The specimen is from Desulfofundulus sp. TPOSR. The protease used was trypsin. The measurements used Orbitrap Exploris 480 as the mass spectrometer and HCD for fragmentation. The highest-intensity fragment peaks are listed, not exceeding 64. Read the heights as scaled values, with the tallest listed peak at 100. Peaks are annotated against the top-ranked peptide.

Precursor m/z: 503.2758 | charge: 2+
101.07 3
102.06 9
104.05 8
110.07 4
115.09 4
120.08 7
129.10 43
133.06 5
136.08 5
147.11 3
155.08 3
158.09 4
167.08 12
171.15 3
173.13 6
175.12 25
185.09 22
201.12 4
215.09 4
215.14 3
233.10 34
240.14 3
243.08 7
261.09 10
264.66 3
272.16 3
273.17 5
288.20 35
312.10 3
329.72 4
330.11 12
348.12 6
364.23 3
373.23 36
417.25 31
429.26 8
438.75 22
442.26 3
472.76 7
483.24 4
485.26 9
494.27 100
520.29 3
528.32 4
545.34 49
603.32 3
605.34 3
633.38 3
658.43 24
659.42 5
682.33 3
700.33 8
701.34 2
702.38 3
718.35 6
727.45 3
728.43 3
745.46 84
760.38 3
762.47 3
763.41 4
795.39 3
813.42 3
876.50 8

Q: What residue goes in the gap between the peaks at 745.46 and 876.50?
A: With a residue mass of 131.04, methionine (M) matches the gap of 131.04.

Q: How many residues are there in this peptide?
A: It contains 8 residues.

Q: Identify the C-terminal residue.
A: Residue: arginine (R).

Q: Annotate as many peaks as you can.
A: 494.27 [precursor-18^2], 745.46 [y(6)], 545.34 [y(4)], 373.23 [y(6)^2], 288.20 [y(2)], 233.10 [a(2)], 417.25 [y(3)], 175.12 [y(1)], 658.43 [y(5)], 438.75 [y(7)^2], 330.11 [b(3)-18], 261.09 [b(2)], 102.06 [a(1)], 700.33 [b(6)-18], 876.50 [y(7)], 104.05 [M immonium], 243.08 [b(2)-18], 348.12 [b(3)], 173.13 [int SL-28], 718.35 [b(6)], 273.17 [y(4)^2], 528.32 [y(4)-17], 329.72 [y(5)^2], 201.12 [int SL], 158.09 [y(1)-17], 728.43 [y(6)-17], 364.23 [y(6)-18^2], 813.42 [b(7)-18], 727.45 [y(6)-18], 264.66 [y(4)-17^2]

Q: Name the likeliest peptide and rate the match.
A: {"EMSLKEIR": "99%"}

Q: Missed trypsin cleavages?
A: 1, C-terminal to K5.

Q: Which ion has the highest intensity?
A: m/z 494.27, ion precursor-18^2, the whole peptide after loss of water.

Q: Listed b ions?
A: b2, b3 and b6.